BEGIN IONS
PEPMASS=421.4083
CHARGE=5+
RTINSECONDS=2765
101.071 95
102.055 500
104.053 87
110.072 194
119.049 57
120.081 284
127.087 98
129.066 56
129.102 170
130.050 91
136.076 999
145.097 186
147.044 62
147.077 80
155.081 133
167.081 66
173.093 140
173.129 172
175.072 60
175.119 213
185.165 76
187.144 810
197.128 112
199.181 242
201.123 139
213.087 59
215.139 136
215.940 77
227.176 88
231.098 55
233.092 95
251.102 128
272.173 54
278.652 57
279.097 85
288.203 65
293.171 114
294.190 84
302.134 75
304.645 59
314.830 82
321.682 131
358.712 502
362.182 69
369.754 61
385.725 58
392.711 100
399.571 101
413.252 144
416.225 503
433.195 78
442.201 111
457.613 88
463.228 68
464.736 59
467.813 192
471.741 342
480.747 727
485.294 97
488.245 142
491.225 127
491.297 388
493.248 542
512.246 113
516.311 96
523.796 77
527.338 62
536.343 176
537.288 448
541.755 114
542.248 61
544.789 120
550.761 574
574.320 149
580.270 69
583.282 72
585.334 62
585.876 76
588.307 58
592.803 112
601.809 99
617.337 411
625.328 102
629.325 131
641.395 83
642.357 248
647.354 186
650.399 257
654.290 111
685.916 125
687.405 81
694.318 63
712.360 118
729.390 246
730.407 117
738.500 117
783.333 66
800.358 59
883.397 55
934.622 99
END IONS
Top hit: QLHEYETELEDERKQR, 0.99
Mods: none
Chemical formula: C88H139N27O33
Precursor mass error: +1.1 ppm
Share of listed intensity explained: 33%
Bond coverage: 8 of 15
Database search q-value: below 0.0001
Protein match: Myosin-11 (Myh11, O08638)
Neutral mass: 2102.005 Da
Order not shown by the fragments: Q1-E6, R13-Q15
What each peak is: immonium Y at 136.076, y7++ at 480.747, y6++ at 416.225, y5++ at 358.712, immonium E at 102.055, y8++ at 537.288, y7-H2O++ at 471.741, y1 at 175.119, immonium H at 110.072, b4-NH3 at 491.225, y9-H2O++ at 592.803, b7-H2O++ at 442.201, b5-NH3 at 654.290, y9++ at 601.809, a1 at 101.071, y4++ at 294.190, b3-NH3 at 362.182, b6-NH3 at 783.333, b6 at 800.358, b7-H2O at 883.397

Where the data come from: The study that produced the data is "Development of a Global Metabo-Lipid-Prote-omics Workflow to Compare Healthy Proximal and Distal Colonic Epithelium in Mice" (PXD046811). Sample organism: Mus musculus. Digestion enzyme: trypsin. Spectra were recorded on Q Exactive HF-X using HCD fragmentation.